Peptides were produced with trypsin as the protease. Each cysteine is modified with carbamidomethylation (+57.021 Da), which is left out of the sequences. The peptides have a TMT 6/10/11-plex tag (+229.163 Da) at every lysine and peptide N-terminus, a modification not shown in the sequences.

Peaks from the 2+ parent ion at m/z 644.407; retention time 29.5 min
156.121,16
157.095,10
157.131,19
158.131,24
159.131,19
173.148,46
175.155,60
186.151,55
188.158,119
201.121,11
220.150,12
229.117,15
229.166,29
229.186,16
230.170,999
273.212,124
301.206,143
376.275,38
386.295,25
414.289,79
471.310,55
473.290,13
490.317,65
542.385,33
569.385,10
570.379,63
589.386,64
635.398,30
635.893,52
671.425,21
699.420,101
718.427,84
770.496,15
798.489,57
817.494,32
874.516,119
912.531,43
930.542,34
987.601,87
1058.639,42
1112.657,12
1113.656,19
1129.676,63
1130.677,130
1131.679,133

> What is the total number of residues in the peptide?
Residues: 8.

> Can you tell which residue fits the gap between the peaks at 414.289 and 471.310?
The spacing of 57.021 matches glycine (G), whose residue mass is 57.021.

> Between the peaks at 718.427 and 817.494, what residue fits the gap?
Subtraction gives 99.067, which matches the residue mass of valine (V) (99.068).

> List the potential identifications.
1. ALGVEVNK, 0.99

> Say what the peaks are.
376.275 -> y1, 490.317 -> y2, 589.386 -> y3, 718.427 -> y4, 817.494 -> y5, 874.516 -> y6, 987.601 -> y7, 301.206 -> b1, 414.289 -> b2, 471.310 -> b3, 570.379 -> b4, 699.420 -> b5, 798.489 -> b6, 912.531 -> b7, 473.290 -> y2-NH3, 273.212 -> a1, 386.295 -> a2, 542.385 -> a4, 671.425 -> a5, 770.496 -> a6, 635.398 -> precursor-H2O++, 635.893 -> precursor-NH3++, 230.170 -> tag ion